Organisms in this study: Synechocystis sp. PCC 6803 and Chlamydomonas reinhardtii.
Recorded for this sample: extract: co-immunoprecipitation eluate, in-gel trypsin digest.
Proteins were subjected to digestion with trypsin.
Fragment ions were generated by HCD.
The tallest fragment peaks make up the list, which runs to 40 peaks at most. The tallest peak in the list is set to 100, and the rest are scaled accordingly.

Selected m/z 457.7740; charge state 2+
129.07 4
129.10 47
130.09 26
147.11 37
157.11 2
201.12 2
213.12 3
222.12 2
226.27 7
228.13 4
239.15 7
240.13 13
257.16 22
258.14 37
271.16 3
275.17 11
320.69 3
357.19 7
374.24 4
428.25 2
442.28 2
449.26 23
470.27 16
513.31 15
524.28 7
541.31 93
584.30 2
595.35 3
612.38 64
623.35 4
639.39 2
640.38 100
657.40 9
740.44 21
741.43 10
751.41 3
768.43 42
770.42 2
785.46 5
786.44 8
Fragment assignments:
147.11 y1 +K
275.17 y2 +Q
374.24 y3 +V
357.19 b3 +RAE
470.27 b4 +L
541.31 b5 +A
271.16 b5^2+
640.38 b6 +V
320.69 b6^2+
768.43 b7 +Q
129.10 y1-H2O
130.09 y1-NH3
257.16 y2-H2O
258.14 y2-NH3
428.25 y4-NH3
524.28 b5-NH3
623.35 b6-NH3
751.41 b7-NH3
442.28 a4
513.31 a5
612.38 a6
740.44 a7
449.26 precursor-NH3^2+
228.13 internal-VQ
Peptide call: RAELAVQK, probability 99%
PTMs: none
Molecular formula: C39H71N13O12
Intensity explained: 88%
Bonds covered: 5 of 7
Protein match: Chloroplast vesicle-inducing protein in plastids 1 (CHLRE_13g583550v5, Q66YD0)
Taxon: Chlamydomonas reinhardtii